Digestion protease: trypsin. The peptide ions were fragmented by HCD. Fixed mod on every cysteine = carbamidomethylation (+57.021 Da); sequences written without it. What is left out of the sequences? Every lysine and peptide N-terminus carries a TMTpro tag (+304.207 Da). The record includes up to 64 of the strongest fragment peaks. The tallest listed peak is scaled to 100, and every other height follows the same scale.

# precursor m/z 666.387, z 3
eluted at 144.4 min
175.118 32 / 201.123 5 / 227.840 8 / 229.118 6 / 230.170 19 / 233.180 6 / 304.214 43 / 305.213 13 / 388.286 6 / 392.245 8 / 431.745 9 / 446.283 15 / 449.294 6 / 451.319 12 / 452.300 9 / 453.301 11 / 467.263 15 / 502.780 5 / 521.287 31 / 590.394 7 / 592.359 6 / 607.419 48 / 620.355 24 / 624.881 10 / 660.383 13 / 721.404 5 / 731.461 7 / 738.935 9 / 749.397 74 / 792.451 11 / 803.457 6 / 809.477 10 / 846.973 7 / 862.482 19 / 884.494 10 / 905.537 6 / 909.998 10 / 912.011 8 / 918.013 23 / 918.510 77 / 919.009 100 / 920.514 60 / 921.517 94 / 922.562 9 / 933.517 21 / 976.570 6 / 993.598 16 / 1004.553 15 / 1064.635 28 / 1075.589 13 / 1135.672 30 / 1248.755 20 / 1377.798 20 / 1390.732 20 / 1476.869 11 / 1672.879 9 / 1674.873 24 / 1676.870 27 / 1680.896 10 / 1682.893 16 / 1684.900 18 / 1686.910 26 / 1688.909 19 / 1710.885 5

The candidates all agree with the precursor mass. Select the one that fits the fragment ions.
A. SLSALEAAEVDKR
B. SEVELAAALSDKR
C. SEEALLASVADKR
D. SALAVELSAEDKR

It is B, SEVELAAALSDKR. Looking at matched b and y ions, we get 10 for A, 23 for B, 10 for C and 7 for D.

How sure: 0.99
Marked peaks:
  175.118 y1
  201.123 int(LS)
  229.118 int(EV)
  304.214 y2++
  305.213 tag ion
  392.245 b1
  521.287 b2
  590.394 y2-NH3
  592.359 a3
  607.419 y2
  620.355 b3
  624.881 y9++
  660.383 precursor-H2O+++
  721.404 a4
  738.935 y11++
  749.397 b4
  792.451 y4-NH3
  803.457 y12++
  809.477 y4
  862.482 b5
  905.537 y5-NH3
  922.562 y5
  933.517 b6
  976.570 y6-NH3
  993.598 y6
  1004.553 b7
  1064.635 y7
  1075.589 b8
  1135.672 y8
  1248.755 y9
  1377.798 y10
  1390.732 b11
  1476.869 y11